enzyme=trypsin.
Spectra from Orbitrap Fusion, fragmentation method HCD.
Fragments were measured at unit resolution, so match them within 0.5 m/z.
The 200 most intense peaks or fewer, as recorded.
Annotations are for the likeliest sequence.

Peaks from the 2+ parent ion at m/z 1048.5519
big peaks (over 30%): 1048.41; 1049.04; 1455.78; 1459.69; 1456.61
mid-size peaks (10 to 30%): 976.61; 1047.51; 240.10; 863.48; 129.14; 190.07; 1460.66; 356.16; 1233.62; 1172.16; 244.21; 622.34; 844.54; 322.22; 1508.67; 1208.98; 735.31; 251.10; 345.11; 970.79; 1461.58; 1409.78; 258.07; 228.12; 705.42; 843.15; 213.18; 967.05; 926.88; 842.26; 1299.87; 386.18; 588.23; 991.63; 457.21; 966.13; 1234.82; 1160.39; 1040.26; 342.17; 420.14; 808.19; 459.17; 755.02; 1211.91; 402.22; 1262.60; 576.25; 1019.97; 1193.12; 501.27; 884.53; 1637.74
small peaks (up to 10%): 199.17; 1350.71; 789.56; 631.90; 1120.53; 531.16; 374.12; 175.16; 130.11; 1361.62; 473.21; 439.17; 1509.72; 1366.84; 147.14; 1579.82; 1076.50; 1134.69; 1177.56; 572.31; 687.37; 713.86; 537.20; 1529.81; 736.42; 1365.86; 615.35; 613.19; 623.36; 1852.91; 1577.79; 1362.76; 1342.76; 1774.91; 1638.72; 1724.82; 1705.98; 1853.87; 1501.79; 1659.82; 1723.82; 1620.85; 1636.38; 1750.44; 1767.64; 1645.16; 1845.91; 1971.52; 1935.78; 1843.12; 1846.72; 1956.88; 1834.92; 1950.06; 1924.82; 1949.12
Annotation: y2 +KP = 244.21, y4 +QE = 501.27, y5 +S = 588.23, y6 +V = 687.37, y10 = 1120.53, y11 +L = 1233.62, y12 +Q = 1361.62, y14 +YL = 1637.74, y15 +H = 1774.91, y16 +A = 1845.91, b2 +LH = 251.10, b3 +A = 322.22, b4 +H = 459.17, b5 +Y = 622.34, b6 +L = 735.31, b7 +Q = 863.48, b8 +L = 976.61, b10 +AS = 1134.69, b11 +Q = 1262.60, b11^2+ = 631.90, b12 +F = 1409.78, b12^2+ = 705.42, b13 +V = 1508.67, b13^2+ = 755.02, b15 +SQ = 1723.82, b16 +E = 1852.91, y14-17 = 1620.85, b14-18 = 1577.79, b15-18 = 1705.98, b16-18 = 1834.92, b5 isotope = 623.36, b6 isotope = 736.42, y11 isotope = 1234.82, y12 isotope = 1362.76, b13 isotope = 1509.72, y14 isotope = 1638.72, y16 isotope = 1846.72, b16 isotope = 1853.87
Candidate peptides:
1. LHAHYLQLASQFVSQEKP	0.99
Chemical formula: C96H146N26O27
Monoisotopic mass: 2095.0851 Da
Precursor error: +2.0 ppm
Backbone bonds with an ion: 14 of 17
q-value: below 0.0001
Stretches of unproven order: L1-H2, A9-S10, K17-P18